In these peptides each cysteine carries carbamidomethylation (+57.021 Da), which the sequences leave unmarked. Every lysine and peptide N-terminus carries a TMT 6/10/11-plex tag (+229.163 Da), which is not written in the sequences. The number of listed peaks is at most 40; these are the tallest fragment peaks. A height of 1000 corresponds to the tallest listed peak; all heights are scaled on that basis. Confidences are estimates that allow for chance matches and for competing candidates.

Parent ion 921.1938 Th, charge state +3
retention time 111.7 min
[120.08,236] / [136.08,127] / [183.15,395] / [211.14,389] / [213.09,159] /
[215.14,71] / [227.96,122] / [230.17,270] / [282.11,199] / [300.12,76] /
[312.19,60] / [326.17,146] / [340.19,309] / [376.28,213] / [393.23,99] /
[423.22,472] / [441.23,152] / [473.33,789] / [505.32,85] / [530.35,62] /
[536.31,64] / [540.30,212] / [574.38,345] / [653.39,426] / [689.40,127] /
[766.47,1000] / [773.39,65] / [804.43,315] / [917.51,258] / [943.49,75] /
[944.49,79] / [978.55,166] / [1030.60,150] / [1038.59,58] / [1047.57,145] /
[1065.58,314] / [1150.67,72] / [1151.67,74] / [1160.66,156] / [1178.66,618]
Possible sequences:
1) YFILPDSLPLETLLIDDTPK - 99%
Calculated monoisotopic mass: 2760.5607 Da | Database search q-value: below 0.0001 | From protein: Probable small nuclear ribonucleoprotein Sm D1 (SmD1, Q9VU02) | Taxon: Drosophila melanogaster | Measured neutral mass: 2760.560 Da | Residues the ladder does not order: P5-D6, P9-L13
Peak assignments: 376.28: y1, 473.33: y2, 574.38: y3, 689.40: y4, 804.43: y5, 917.51: y6, 1030.60: y7, 393.23: b1, 540.30: b2, 653.39: b3, 766.47: b4, 978.55: b6, 1065.58: b7, 1178.66: b8, 1047.57: b7-H2O, 1160.66: b8-H2O, 1150.67: a8, 183.15: int LP-CO, 211.14: int LP, 213.09: int PD, 215.14: int TL, 282.11: int PDS-H2O, 300.12: int PDS, 326.17: int LPD, 340.19: int PLE, 441.23: int PLET, 120.08: imm(F), 136.08: imm(Y), 230.17: tag ion, 1151.67: a8 13C

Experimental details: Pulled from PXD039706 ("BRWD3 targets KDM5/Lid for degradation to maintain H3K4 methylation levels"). The specimen is from Drosophila melanogaster. Recorded for this sample: material: embryos; time: 18-24 h after egg laying; extract: anti-HA immunoprecipitation; mixed conditions: BRWD3-HA IP and Oregon-R control IP, 3 replicates each. The proteins underwent trypsin digestion. The peptide ions were fragmented by HCD; the mass spectrometer was Orbitrap Fusion.